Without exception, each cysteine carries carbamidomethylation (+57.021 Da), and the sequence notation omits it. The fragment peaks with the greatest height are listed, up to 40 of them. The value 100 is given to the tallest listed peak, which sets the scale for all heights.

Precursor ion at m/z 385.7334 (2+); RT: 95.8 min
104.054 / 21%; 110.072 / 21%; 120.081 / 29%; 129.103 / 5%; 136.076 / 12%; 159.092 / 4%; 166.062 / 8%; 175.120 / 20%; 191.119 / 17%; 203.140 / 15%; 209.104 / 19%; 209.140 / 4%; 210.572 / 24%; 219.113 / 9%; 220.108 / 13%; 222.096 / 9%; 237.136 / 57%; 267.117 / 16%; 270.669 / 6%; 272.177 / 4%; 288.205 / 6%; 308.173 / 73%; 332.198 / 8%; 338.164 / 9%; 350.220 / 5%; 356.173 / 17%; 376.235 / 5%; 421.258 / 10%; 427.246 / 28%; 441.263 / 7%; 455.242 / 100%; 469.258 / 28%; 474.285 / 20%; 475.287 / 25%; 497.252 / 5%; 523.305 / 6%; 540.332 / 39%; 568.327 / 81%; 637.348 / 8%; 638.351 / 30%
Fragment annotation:
203.14,y2+
237.14,b2+
308.17,b3+
455.24,b4+
568.33,b5+
209.14,a2+
427.25,a4+
540.33,a5+
191.12,internal AF-CO
209.10,internal HA
219.11,internal AF
332.20,internal AFI
356.17,internal HAF
469.26,internal HAFI
110.07,imm. H
120.08,imm. F
Top candidate: VHAFIIA
Match probability: 85%
Calculated mass: 769.4487 Da
Precursor mass error: +4.6 ppm
Matched intensity: 66%
Bonds covered: 4 of 6
Neutral mass: 769.452 Da
Residues whose order the peaks leave open: V1-H2, I6-A7

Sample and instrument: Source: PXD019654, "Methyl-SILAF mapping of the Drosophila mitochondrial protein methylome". The sample comes from Drosophila melanogaster. Protease: trypsin. Ion dissociation was performed by HCD.